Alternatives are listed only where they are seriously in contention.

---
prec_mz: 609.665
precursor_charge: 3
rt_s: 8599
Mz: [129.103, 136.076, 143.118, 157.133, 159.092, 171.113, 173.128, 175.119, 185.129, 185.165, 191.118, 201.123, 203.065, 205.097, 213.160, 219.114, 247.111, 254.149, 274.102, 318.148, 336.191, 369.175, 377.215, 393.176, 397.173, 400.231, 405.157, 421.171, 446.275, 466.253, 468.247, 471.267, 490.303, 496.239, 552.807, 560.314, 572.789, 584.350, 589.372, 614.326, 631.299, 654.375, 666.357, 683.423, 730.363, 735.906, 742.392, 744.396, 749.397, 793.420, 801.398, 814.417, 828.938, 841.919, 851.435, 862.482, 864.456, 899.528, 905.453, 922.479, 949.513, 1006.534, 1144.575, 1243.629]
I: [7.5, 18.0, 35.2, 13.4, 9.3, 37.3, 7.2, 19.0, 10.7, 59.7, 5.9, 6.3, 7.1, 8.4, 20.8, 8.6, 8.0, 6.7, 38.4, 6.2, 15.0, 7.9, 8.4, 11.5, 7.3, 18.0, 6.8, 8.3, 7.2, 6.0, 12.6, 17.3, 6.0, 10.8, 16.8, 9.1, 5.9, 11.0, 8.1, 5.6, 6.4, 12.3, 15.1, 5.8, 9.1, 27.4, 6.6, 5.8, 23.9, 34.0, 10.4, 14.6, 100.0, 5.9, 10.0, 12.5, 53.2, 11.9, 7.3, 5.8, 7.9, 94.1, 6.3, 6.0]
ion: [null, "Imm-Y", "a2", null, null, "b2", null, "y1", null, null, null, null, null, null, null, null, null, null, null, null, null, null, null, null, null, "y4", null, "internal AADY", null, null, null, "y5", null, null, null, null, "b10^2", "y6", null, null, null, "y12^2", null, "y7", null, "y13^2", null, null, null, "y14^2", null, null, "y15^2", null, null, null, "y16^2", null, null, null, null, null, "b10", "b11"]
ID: VAADYERPLEVIAPGAR
Conf.: 99%
Alternatives: none in contention
Calculated mass: 1825.9686 Da
Bonds covered: 10 of 16
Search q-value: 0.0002
Precursor neutral mass: 1825.973 Da
Order not shown by the fragments: E6-E10, P14-A16

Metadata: Sample conditions: organism: Synechococcus; treatment: cyanophage infection. The protease used was trypsin. Spectra were acquired by HCD fragmentation; the instrument was Q Exactive.